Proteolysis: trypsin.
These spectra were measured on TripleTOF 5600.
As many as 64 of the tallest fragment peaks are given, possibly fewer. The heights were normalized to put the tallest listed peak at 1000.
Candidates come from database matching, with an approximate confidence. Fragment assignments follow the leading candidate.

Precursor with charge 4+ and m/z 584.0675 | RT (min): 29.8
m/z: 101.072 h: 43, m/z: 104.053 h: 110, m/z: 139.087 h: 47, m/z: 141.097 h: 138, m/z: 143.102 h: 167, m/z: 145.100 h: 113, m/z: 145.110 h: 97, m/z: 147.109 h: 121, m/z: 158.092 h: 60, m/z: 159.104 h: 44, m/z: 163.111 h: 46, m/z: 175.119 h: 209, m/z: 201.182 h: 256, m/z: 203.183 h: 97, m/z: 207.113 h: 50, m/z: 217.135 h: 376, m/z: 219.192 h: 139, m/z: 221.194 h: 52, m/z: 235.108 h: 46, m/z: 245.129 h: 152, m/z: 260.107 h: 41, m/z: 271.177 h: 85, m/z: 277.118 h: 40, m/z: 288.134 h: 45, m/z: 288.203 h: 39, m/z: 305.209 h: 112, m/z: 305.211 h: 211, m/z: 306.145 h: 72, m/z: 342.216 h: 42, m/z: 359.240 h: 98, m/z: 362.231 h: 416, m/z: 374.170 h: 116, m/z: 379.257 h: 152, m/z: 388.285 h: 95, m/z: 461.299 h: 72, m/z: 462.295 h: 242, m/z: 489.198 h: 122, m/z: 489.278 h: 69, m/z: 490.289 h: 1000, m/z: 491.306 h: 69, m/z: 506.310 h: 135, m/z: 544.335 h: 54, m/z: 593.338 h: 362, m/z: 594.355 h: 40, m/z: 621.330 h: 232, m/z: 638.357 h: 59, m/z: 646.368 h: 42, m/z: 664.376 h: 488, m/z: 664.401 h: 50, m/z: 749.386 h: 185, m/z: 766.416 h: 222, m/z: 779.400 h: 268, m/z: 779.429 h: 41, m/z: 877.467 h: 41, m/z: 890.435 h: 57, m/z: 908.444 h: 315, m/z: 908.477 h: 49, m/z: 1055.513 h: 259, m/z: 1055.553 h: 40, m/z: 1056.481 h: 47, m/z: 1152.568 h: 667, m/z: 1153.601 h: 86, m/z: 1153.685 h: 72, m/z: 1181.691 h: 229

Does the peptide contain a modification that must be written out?
Yep: an iTRAQ 8-plex tag on the N-terminus and an iTRAQ 8-plex tag on K5.

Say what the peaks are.
* 175.119 = y1
* 288.203 = y2
* 359.240 = y3
* 506.310 = y4
* 593.338 = y5
* 664.376 = y6
* 779.400 = y7
* 908.444 = y8
* 1055.513 = y9
* 1152.568 = y10
* 362.231 = b1
* 490.289 = b2
* 621.330 = b3
* 749.386 = b4
* 1181.691 = b5
* 158.092 = y1-NH3
* 271.177 = y2-NH3
* 342.216 = y3-NH3
* 489.278 = y4-NH3
* 646.368 = y6-H2O
* 890.435 = y8-H2O
* 462.295 = a2
* 207.113 = internal SF-CO
* 217.135 = internal PF-CO
* 235.108 = internal SF
* 245.129 = internal PF
* 260.107 = internal QM
* 277.118 = internal FE
* 288.134 = internal ASF-H2O
* 306.145 = internal ASF
* 374.170 = internal PFE
* 489.198 = internal PFED
* 101.072 = immonium Q
* 104.053 = immonium M
* 305.211 = tag ion

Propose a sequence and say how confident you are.
(itraq8)-GQMQK(itraq8)PFEDASFALR
Match confidence: 0.99
Also possible: nothing close

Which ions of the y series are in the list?
y1, y2, y3, y4, y5, y6, y7, y8, y9 and y10.

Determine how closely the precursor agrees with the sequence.
The error is -2.1 ppm relative to the theoretical m/z of 584.0688.

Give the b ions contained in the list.
b1, b2, b3, b4 and b5.

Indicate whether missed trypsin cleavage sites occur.
No missed cleavages.